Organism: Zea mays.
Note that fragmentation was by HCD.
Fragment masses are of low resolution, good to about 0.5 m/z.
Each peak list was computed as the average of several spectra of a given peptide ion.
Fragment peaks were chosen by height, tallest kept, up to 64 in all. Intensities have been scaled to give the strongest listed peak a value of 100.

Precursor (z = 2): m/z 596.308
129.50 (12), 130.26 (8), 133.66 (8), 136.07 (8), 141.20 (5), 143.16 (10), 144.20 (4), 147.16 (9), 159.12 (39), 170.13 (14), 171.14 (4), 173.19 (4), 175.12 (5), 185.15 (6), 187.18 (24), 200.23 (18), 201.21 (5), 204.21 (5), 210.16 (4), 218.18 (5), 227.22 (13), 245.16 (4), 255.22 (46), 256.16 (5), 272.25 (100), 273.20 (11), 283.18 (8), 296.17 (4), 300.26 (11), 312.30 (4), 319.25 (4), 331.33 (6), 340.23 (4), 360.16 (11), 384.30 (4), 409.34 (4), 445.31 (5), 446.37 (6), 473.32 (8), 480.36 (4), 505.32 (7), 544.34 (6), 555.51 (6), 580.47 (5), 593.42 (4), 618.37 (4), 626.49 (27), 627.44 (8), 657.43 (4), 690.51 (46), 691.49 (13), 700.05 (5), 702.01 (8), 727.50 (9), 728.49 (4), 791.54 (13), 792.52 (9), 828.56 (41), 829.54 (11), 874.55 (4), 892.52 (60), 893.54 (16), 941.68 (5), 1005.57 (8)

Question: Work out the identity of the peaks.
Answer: y1+ (147.16) | y2+ (218.18) | y3+ (331.33) | y4+ (446.37) | y5+ (593.42) | y6+ (690.51) | y7+ (791.54) | y8+ (892.52) | y9+ (1005.57) | b2+ (300.26) | y2-H2O+ (200.23) | y8-H2O+ (874.55) | a2+ (272.25) | y6+ M+1 (691.49) | y7+ M+1 (792.52) | y8+ M+1 (893.54)

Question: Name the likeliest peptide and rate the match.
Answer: {"WITTPM[Oxidation]DIAK": "99%"}

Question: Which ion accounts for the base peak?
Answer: Peak m/z 272.25 -> a2+: the first 2 residues (WI), charge 1+, minus CO.

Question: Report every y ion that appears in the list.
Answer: y1, y2, y3, y4, y5, y6, y7, y8 and y9.